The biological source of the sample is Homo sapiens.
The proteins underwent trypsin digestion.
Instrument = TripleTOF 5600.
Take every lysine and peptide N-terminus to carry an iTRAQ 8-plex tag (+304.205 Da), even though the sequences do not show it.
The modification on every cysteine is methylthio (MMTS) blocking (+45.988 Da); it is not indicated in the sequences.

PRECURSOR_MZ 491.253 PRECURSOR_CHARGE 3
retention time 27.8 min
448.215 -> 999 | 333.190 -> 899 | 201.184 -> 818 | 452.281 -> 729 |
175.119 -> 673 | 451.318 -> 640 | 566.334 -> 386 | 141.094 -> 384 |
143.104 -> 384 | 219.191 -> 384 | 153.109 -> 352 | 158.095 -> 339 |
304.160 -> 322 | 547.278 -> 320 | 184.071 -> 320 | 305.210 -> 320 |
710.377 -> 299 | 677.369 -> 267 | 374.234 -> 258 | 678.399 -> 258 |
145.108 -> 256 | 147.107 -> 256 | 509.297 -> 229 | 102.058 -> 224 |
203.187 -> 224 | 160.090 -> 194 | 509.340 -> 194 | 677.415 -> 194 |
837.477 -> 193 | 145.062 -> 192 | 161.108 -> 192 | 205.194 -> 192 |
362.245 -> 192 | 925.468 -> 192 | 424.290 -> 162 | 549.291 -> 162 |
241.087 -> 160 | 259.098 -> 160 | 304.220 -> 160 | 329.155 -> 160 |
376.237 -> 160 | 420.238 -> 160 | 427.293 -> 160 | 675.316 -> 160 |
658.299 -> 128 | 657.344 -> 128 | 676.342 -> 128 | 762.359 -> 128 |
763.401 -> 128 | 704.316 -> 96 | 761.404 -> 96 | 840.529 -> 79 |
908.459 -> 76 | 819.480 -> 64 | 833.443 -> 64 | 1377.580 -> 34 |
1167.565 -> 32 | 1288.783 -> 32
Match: FGGSGSQVDSAR - 99%
Mods: only the fixed ones
Formula: C54[13C]7H98N19[15N]O22
Calculated mass: 1470.7370 Da
Protein match: 26S proteasome non-ATPase regulatory subunit 2 (PSMD2, Q13200)
Neutral mass: 1470.737 Da
Assignments: y4 at 448.215 | y3 at 333.190 | b1 at 452.281 | y1 at 175.119 | b3 at 566.334 | y1-NH3 at 158.095 | y5 at 547.278 | tag ion at 305.210 | b5 at 710.377 | b2 at 509.297 | b7 at 925.468 | a1 at 424.290 | y6-H2O at 657.344 | y7 at 762.359 | b7-NH3 at 908.459